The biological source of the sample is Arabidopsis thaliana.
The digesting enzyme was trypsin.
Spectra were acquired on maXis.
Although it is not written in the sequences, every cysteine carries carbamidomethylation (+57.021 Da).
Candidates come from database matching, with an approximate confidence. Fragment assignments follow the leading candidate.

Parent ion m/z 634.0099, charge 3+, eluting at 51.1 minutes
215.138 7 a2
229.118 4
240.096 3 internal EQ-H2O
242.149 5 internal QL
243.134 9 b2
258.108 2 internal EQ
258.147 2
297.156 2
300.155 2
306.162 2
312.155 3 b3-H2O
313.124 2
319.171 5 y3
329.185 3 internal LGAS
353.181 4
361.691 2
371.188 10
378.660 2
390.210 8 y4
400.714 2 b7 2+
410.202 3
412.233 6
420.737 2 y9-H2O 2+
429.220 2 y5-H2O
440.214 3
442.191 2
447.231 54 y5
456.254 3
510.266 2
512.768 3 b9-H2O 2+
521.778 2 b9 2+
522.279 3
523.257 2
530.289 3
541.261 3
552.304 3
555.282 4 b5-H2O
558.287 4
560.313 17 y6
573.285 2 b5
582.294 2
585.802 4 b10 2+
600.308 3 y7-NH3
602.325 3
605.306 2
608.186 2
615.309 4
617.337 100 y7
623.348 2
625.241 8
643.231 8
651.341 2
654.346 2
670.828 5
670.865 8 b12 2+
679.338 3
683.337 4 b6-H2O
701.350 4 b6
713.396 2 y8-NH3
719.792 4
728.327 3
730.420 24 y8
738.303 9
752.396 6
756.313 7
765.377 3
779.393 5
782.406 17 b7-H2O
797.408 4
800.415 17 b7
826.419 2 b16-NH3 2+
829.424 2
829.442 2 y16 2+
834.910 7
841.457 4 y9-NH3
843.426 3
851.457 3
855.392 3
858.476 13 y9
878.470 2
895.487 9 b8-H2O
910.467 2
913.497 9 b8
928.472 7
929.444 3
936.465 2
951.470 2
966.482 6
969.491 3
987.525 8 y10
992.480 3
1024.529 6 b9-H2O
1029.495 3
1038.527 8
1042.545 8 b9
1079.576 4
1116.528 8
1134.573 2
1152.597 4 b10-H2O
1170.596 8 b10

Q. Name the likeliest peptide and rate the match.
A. EISKDQVLEQLGLGASGR, 99%

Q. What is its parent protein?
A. Protein transport protein SEC23 B (SEC23B, Q8H0S3), residues 207 to 224 (shared; other genes: 1).

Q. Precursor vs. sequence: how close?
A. +0.9 ppm, based on a calculated m/z of 634.0093.

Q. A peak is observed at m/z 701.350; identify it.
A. m/z 701.350 = b6; the first 6 residues (EISKDQ), charge 1+.

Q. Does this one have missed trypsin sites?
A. Yes; the enzyme missed 1, after K4.